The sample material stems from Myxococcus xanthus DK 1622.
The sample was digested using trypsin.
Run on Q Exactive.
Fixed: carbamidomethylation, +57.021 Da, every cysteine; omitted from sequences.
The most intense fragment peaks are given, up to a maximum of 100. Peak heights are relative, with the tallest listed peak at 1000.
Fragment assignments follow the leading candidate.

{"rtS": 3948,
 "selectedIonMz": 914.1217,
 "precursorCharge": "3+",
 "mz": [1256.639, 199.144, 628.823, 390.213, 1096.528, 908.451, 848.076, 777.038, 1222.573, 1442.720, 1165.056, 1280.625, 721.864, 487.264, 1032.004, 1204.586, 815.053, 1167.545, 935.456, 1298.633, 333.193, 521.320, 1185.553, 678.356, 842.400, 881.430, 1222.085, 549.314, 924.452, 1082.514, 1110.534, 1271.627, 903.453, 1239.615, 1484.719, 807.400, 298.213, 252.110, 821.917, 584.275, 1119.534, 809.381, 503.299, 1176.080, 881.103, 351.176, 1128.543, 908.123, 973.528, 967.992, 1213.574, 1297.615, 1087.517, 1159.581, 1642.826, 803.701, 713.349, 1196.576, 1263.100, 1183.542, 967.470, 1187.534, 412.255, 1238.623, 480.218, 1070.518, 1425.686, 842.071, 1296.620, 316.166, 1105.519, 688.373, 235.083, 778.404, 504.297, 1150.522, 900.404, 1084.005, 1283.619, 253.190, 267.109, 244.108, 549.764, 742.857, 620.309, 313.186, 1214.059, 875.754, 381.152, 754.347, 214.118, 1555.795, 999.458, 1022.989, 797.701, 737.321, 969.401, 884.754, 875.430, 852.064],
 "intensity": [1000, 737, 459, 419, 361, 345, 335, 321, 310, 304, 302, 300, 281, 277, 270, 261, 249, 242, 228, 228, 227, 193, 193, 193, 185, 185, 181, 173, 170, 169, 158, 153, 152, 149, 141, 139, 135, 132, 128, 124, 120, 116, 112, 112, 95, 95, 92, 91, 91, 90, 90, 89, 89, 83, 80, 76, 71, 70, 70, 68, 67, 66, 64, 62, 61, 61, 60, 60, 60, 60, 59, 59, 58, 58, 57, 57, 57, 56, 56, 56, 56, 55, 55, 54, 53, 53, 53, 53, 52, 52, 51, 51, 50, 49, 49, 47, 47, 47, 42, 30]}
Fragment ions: b2 at 199.144, int VN at 214.118, int GW at 244.108, int NH at 252.110, int HE at 267.109, b3 at 298.213, int VVN at 313.186, y2-NH3 at 316.166, y2 at 333.193, int VNH at 351.176, int NHE at 381.152, y3 at 390.213, b4 at 412.255, int VNHE at 480.218, y8^2+ at 487.264, y4 at 503.299, a5 at 521.320, b5 at 549.314, b9^2+ at 549.764, b10-H2O^2+ at 584.275, y11-NH3^2+ at 620.309, y11^2+ at 628.823, b6 at 678.356, y6 at 688.373, y12-NH3^2+ at 713.349, y12^2+ at 721.864, b12^2+ at 742.857, y13^2+ at 778.404, b7 at 807.400, y20^3+ at 815.053, y14^2+ at 821.917, y21^3+ at 848.076, y22^3+ at 881.103, y22^3+ M+1 at 881.430, y15^2+ at 903.453, precursor-H2O^3+ at 908.123, precursor-NH3^3+ at 908.451, b8 at 935.456, y16^2+ at 967.470, y8 at 973.528, y17-H2O^2+ at 1022.989, y17^2+ at 1032.004, b18^2+ at 1084.005, y18-H2O^2+ at 1087.517, y18^2+ at 1096.528, b19-H2O^2+ at 1110.534, b19^2+ at 1119.534, y10 at 1159.581, y19^2+ at 1165.056, b10-H2O at 1167.545, b20^2+ at 1176.080, b10 at 1185.553, b21^2+ at 1204.586, y20-NH3^2+ at 1213.574, y20^2+ at 1222.085, y11-H2O at 1238.623, y11-NH3 at 1239.615, y11 at 1256.639, y21-NH3^2+ at 1263.100, b11-H2O at 1280.625, b22^2+ at 1297.615, b11 at 1298.633, y12-NH3 at 1425.686, y12 at 1442.720, b12 at 1484.719, y13 at 1555.795, y14 at 1642.826
Potential peptides:
1. VVVNHEEQYSIWPADRENALGWK - firm, 99%
Chemical formula: C124H182N34O37
Calculated monoisotopic mass: 2739.3405 Da
Precursor error: +1.0 ppm
Share of listed intensity explained: 80%
Bonds covered: 20 of 22
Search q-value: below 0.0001
Measured neutral mass: 2739.343 Da
Order not shown by the fragments: A14-D15, R16-E17